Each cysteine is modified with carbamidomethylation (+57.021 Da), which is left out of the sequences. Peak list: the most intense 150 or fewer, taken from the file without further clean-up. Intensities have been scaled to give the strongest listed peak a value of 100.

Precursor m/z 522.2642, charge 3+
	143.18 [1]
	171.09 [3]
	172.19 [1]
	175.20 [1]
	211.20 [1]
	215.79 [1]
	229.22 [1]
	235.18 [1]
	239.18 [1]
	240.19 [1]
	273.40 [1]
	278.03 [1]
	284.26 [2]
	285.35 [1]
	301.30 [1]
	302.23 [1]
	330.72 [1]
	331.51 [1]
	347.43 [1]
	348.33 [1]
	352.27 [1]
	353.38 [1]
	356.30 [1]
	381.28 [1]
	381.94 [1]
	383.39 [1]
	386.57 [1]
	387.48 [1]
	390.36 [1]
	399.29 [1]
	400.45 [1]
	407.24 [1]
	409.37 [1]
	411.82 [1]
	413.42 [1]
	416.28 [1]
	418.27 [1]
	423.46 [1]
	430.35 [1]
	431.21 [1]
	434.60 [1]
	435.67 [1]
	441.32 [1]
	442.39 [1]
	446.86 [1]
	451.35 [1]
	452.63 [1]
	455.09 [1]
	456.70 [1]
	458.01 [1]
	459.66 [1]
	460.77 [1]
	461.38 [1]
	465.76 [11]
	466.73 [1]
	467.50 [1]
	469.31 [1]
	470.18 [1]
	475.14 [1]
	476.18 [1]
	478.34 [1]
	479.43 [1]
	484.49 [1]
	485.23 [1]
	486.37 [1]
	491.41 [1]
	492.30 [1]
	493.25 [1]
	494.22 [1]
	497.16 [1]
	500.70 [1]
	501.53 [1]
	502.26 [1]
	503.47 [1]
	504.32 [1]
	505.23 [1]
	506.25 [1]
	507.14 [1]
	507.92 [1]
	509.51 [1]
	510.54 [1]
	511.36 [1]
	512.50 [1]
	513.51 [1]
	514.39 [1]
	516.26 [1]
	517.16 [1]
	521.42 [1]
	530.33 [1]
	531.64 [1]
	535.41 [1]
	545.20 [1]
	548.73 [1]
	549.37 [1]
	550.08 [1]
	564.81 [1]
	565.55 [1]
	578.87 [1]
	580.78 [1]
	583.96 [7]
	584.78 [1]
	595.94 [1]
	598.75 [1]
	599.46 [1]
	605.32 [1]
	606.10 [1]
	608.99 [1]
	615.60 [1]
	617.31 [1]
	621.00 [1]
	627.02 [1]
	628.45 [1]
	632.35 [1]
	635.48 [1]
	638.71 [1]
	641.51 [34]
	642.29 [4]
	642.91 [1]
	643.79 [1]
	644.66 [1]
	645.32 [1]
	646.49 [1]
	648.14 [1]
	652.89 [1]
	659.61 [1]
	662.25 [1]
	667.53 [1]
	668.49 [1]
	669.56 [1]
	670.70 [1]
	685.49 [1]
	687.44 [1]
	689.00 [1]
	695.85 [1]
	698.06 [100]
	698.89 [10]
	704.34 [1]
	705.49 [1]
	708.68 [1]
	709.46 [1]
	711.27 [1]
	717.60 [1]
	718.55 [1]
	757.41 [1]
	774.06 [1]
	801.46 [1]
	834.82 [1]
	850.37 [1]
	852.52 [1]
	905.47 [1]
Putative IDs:
  GLLDMDFLDDVRR | 0.90
Modified residues: none; Elemental formula: C67H109N19O22S; Monoisotopic mass: 1563.7715 Da; Mass error: -0.5 ppm; Share of listed intensity explained: 79%; Cleavages seen: 3 of 12; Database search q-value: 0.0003; Residues the ladder does not order: G1-L2, M5-R13
Identified fragments: 583.96 (y(9)++) | 641.51 (y(10)++) | 698.06 (y(11)++) | 465.76 (y(11)+++) | 171.09 (b(2)+) | 284.26 (b(3)+)

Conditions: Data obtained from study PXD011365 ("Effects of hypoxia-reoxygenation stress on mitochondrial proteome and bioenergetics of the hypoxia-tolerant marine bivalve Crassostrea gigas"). The sample derives from Magallana gigas. The digesting enzyme was trypsin. Frag. method: CID. Low-resolution MS/MS; allow 0.5 m/z on fragment masses.